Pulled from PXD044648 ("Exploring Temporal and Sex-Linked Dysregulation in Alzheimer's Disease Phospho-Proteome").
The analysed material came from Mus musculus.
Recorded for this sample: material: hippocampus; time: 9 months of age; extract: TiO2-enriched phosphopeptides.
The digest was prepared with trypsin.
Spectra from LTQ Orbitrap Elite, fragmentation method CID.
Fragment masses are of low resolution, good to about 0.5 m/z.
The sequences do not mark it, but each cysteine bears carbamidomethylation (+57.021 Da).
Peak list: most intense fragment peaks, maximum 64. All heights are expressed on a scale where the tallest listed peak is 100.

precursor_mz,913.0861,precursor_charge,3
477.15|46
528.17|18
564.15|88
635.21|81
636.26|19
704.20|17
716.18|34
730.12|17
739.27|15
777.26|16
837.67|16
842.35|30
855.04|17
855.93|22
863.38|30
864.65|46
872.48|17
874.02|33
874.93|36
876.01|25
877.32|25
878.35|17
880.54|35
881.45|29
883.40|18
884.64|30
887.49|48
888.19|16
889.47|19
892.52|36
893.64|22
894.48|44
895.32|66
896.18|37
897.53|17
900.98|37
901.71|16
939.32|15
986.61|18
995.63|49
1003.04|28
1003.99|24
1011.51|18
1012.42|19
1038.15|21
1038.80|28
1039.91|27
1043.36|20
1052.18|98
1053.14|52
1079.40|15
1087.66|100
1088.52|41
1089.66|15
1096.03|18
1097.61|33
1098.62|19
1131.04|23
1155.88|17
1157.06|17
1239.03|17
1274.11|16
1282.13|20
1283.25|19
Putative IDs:
* AAQSSVTAS[+79.9663]PQTEEFFDLIASSQSR (more likely than not)
* AAQSSVTASPQT[+79.9663]EEFFDLIASSQSR (less likely)
The fragments leave the site open.
Neutral mass: 2736.236 Da
Annotation, assuming the first: 477.15 y_4+, 564.15 y_5+, 635.21 y_6+, 636.26 y_6+ 13C, 716.18 b_8+, 872.48 b_16-H2O++, 880.54 parent-H3PO4+++, 883.40 b_9+, 995.63 b_18++, 1003.04 b_19-H3PO4++ or y_17-NH3++, 1011.51 y_17++, 1052.18 b_19++, 1087.66 b_20++, 1097.61 y_19++, 1131.04 b_21++, 1282.13 b_24++